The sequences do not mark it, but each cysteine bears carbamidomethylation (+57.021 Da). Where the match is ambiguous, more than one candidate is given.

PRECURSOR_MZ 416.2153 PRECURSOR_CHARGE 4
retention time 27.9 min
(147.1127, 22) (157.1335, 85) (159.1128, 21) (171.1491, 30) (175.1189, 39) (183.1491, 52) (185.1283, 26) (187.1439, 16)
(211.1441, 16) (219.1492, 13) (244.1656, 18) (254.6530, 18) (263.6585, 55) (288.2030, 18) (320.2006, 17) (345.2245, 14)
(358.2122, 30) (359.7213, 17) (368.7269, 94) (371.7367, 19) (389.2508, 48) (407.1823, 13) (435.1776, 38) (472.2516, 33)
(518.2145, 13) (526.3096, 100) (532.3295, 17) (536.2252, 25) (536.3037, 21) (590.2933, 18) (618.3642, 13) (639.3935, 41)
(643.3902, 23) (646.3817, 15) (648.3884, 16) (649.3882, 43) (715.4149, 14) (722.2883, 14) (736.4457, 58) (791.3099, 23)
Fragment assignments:
- y1, 175.1189
- int(PL-CO), 183.1491
- int(PL), 211.1441
- y4-H2O++, 254.6530
- y4++, 263.6585
- y2, 288.2030
- y5++, 320.2006
- y6-H2O++, 359.7213
- y6++, 368.7269
- y3, 389.2508
- b3-H2O, 435.1776
- y4, 526.3096
- b4-H2O, 536.2252
- y5, 639.3935
- b6-H2O, 722.2883
- y6, 736.4457
Putative IDs:
1) EWHTEGSVPLHTLR [highly likely]
Formula: C74H112N22O22
Calculated monoisotopic mass: 1660.8322 Da
Error: -0.0 ppm
Bond coverage: 6 of 13
Neutral mass: 1660.832 Da
Residues whose order the peaks leave open: E1-V8

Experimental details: Digest: trypsin. Peptides were fragmented with HCD and the spectra were recorded on Orbitrap Fusion.